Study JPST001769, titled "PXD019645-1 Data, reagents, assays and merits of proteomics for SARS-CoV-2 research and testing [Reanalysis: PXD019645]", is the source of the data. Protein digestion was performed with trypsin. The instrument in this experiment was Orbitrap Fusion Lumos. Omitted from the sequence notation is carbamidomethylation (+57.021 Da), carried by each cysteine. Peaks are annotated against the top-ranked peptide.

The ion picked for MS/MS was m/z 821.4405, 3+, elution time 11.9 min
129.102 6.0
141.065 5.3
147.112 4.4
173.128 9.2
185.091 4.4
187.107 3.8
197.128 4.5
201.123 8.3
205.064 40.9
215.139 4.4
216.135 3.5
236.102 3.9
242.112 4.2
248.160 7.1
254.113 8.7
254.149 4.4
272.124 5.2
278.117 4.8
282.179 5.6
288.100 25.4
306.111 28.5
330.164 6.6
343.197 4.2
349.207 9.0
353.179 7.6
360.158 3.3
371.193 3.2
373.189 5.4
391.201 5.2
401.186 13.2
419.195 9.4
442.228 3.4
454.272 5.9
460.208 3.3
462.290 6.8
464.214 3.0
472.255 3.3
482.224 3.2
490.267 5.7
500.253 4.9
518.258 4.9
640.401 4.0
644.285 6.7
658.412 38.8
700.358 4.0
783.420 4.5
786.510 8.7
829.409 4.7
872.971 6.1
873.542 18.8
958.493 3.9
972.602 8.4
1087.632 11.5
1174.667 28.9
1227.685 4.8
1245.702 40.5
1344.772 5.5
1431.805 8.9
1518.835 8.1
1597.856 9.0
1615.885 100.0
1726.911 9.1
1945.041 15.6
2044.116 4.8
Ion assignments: y1 at 147.112; y2 at 248.160; y3 at 349.207; y4 at 462.290; y6 at 658.412; y7 at 786.510; y8 at 873.542; y9 at 972.602; y10 at 1087.632; y11 at 1174.667; y12 at 1245.702; y13 at 1344.772; y14 at 1431.805; y15 at 1518.835; y16 at 1615.885; y17++ at 872.971; y19 at 1945.041; y20 at 2044.116; b2 at 205.064; b3 at 306.111; b4 at 419.195; b5 at 518.258; y1-H2O at 129.102; y6-H2O at 640.401; y12-H2O at 1227.685; y17-H2O at 1726.911; b2-CH4SO at 141.065; b3-CH4SO at 242.112; b3-H2O at 288.100; b4-H2O at 401.186; b5-H2O at 500.253; b8-CH4SO at 783.420; b8-H2O at 829.409; a3 at 278.117; a4 at 391.201; a5 at 490.267; SL-CO internal at 173.128; PS internal at 185.091; VS internal at 187.107; PV internal at 197.128; SL internal at 201.123; TL internal at 215.139; SK internal at 216.135; PSS-H2O internal at 254.113; PSS internal at 272.124; SLE internal at 330.164; PSSV internal at 371.193; PSSVA internal at 442.228
Top hit: M[+15.9949]GTLVSLEPSSVASDVSKPVLTTK (confidence 99%)
Theoretical neutral mass: 2461.2986 Da
Mass error: +0.5 ppm
Intensity explained: 88%
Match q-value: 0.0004
Stretches of unproven order: M1-G2, S6-L7, P19-V20